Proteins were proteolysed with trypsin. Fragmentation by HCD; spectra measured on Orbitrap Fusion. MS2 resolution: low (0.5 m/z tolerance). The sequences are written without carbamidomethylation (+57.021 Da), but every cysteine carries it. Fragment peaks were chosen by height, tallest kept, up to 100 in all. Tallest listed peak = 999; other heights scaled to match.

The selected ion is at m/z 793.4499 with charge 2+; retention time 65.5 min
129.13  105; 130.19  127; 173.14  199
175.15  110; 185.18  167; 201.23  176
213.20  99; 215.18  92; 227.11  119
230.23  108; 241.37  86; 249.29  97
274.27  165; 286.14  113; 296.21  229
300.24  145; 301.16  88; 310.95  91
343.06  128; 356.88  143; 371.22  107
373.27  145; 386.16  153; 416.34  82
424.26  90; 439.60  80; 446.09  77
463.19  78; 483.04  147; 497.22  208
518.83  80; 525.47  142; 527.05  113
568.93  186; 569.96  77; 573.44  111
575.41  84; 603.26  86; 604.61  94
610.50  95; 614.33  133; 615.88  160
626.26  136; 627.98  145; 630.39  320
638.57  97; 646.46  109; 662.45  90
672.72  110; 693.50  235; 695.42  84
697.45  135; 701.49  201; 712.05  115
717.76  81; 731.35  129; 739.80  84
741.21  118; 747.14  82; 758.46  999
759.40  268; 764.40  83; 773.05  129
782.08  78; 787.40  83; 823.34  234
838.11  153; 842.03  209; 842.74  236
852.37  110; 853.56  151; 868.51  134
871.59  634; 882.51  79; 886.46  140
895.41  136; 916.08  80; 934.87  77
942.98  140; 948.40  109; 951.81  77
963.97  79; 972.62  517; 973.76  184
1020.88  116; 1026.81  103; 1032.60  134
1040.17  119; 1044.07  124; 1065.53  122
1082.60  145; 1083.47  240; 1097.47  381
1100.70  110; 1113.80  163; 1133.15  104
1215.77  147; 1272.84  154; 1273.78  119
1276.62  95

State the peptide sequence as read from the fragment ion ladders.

Since the precursor at m/z 793.4499 has charge 2+, its neutral mass is 1584.885 Da.

The y series is read from the C-terminus and starts from water plus a proton (19.018):
y1 175.15: +156.13 = R
y2 274.27: +99.12 = V
y3 373.27: +99.00 = V
y5 573.44: +200.17 = possibly A + E, or L/I + S, or T + V (order not shown)
y6 630.39: +56.95 = G
y7 701.49: +71.10 = A
y8 758.46: +56.97 = G
y9 871.59: +113.13 = L/I
y10 972.62: +101.03 = T
y 1100.70: +128.08 = possibly K/Q, or A + G (order not shown)
y 1215.77: +115.07 = D
y 1272.84: +57.07 = G
Intact peptide (MH+) less the final y ion: 313.05 = a stretch of undetermined residues

In the b series, reading runs from the N-terminus and begins at a proton (1.007):
b2 201.23: +200.22 = possibly A + E, or L/I + S, or T + V (order not shown)
b4 371.22: +169.99 = possibly A + V, or G + L/I (order not shown)
b 614.33: +243.11 = possibly D + K/Q, or E + N, or G + W, or R + S (order not shown)

Joining the ladders at b 201.23 and y 1272.84: 112.83 = L/I

Together the steps give [gap 200.22]LGD[gap 128.08]TLGAG[gap 200.17]VVR, with each open stretch written as its mass. Mass does not tell L from I, so L stands for either.

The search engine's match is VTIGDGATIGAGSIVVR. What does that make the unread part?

- VT: calculated 200.116, observed 200.22
- GA: calculated 128.059, observed 128.08
- SI: calculated 200.116, observed 200.17
The whole peptide comes to 1584.884 Da, against 1584.885 measured.

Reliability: 0.99
Peaks accounted for: a2 (173.14), y1 (175.15), b2 (201.23), y2 (274.27), b3-H2O (296.21), b4 (371.22), y3 (373.27), y5 (573.44), b7 (614.33), y6 (630.39), y15++ (693.50), y7 (701.49), y8 (758.46), y8 M+1 (759.40), y9-H2O (853.56), y9 (871.59), y10 (972.62), y10 M+1 (973.76), b13-H2O (1082.60), y12 (1100.70), y13 (1215.77), y14 (1272.84), y14 M+1 (1273.78)